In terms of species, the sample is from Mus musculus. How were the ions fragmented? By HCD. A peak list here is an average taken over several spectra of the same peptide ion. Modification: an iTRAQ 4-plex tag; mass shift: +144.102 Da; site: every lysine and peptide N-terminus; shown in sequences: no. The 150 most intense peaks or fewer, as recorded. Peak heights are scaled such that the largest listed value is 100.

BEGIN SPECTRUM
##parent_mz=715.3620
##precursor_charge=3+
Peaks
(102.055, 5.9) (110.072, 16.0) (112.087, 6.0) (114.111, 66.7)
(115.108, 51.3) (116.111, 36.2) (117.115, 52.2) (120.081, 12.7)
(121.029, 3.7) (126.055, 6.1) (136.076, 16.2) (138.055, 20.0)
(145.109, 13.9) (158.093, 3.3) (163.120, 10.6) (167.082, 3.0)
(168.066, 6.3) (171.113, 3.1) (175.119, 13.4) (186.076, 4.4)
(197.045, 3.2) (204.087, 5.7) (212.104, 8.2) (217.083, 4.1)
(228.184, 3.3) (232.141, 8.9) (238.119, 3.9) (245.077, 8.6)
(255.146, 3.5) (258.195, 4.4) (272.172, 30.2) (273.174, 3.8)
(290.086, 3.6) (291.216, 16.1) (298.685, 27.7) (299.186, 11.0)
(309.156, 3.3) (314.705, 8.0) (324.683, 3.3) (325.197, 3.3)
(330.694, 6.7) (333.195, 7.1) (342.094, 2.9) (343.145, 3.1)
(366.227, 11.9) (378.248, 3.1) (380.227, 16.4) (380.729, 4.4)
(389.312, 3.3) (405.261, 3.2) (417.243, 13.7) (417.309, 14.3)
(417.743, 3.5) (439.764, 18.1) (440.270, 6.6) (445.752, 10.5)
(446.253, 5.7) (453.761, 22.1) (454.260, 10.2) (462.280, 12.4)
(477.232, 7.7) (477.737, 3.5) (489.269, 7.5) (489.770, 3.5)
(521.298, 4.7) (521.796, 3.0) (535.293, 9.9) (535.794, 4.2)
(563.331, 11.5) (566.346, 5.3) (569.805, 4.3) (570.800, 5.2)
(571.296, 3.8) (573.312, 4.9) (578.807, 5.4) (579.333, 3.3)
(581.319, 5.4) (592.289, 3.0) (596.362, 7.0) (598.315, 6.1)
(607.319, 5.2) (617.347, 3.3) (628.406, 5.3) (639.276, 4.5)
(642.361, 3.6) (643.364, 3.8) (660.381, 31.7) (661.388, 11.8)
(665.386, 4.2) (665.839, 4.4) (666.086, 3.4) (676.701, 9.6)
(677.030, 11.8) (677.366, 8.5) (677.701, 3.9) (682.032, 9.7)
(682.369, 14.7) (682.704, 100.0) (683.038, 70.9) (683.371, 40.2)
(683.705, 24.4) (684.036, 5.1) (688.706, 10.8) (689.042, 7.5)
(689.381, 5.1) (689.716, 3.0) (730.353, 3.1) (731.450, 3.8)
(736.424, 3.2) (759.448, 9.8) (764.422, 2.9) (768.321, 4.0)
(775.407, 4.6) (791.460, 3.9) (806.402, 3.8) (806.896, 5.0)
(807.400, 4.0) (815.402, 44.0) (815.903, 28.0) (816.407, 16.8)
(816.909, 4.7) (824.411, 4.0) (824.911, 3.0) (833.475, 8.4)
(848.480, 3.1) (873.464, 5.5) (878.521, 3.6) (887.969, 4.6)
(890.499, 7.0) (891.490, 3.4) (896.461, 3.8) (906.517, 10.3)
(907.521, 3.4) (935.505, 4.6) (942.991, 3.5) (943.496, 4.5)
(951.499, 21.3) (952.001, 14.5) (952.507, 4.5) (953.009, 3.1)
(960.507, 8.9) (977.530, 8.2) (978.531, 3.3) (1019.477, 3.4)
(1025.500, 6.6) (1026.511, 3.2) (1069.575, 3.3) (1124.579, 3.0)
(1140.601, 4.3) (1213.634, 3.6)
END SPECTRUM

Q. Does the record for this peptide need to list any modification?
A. Yes, this peptide has phosphorylation on S11.

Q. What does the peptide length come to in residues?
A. 16 residues in total.

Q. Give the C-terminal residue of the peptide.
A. Arginine [R].

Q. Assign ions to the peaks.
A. 175.12 = y1; 272.17 = y2; 596.36 = y5; 298.69 = y5 2+; 417.31 = b1; 628.41 = b3; 314.71 = b3 2+; 759.45 = b4; 380.23 = b4 2+; 906.52 = b5; 453.76 = b5 2+; 1069.58 = b6; 535.29 = b6 2+; 578.81 = b7 2+; 1213.63 = b8; 607.32 = b8 2+; 158.09 = y1-NH3; 255.15 = y2-NH3; 579.33 = y5-NH3; 665.39 = y6-H3PO4; 333.20 = y6-H3PO4 2+; 736.42 = y7-H3PO4; 833.48 = y8-H3PO4; 417.24 = y8-H3PO4 2+; 890.50 = y9-H3PO4; 445.75 = y9-H3PO4 2+; 977.53 = y10-H3PO4; 489.27 = y10-H3PO4 2+; 1140.60 = y11-H3PO4; 570.80 = y11-H3PO4 2+; 815.40 = y15-H3PO4 2+; 569.81 = b7-H2O 2+; 598.32 = b8-H2O 2+; 682.37 = b10-H2O 2+; 887.97 = b14-H3PO4 2+; 389.31 = a1; 731.45 = a4; 878.52 = a5; 682.70 = precursor-H3PO4 3+; 212.10 = int(PN); 325.20 = int(PAR); 343.15 = int(PNM); 112.09 = imm R-NH3; 120.08 = imm F; 136.08 = imm Y; 145.11 = intact tag; 114.11 = reporter; 115.11 = reporter; 116.11 = reporter; 117.12 = reporter; 273.17 = y2 13C; 299.19 = y5 2+ 13C; 380.73 = b4 2+ 13C; 417.74 = y8-H3PO4 2+ 13C; 446.25 = y9-H3PO4 2+ 13C; 454.26 = b5 2+ 13C; 489.77 = y10-H3PO4 2+ 13C; 535.79 = b6 2+ 13C; 571.30 = y11-H3PO4 2+ 13C; 683.04 = precursor-H3PO4 3+ 13C; 683.37 = precursor-H3PO4 3+ 13C2; 683.71 = precursor-H3PO4 3+ 13C3; 815.90 = y15-H3PO4 2+ 13C; 816.41 = y15-H3PO4 2+ 13C2; 816.91 = y15-H3PO4 2+ 13C3; 891.49 = y9-H3PO4 13C; 907.52 = b5 13C; 978.53 = y10-H3PO4 13C

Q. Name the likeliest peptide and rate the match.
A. KPNMFYSGPAS[Phospho]PARPR, firm, 99%

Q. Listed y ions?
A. y1, y2 and y5.